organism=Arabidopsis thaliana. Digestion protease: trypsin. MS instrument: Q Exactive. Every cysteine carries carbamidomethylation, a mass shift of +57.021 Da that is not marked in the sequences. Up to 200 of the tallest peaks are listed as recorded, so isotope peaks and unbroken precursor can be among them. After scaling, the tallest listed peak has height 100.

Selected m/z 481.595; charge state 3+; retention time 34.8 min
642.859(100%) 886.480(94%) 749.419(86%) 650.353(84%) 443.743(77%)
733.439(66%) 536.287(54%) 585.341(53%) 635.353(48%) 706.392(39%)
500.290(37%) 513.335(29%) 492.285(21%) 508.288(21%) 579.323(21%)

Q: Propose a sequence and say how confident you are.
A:
1) SADGLLHVAFTPSK (0.99)

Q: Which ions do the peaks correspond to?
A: y5 at 579.323, y6 at 650.353, y7 at 749.419, y8 at 886.480, y8++ at 443.743, y9++ at 500.290, y11++ at 585.341, y12++ at 642.859

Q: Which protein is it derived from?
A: Uroporphyrinogen-III synthase, chloroplastic (UROS, O48721), residues 161 to 174; the same sequence is also encoded elsewhere (other genes: 2).

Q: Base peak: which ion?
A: For m/z 642.859, the assignment is y12++: the last 12 residues (DGLLHVAFTPSK), charge 2+.

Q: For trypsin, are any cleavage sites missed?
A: It has none.

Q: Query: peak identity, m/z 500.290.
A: At m/z 500.290 the ion is y9++, which denotes the last 9 residues (LHVAFTPSK), charge 2+.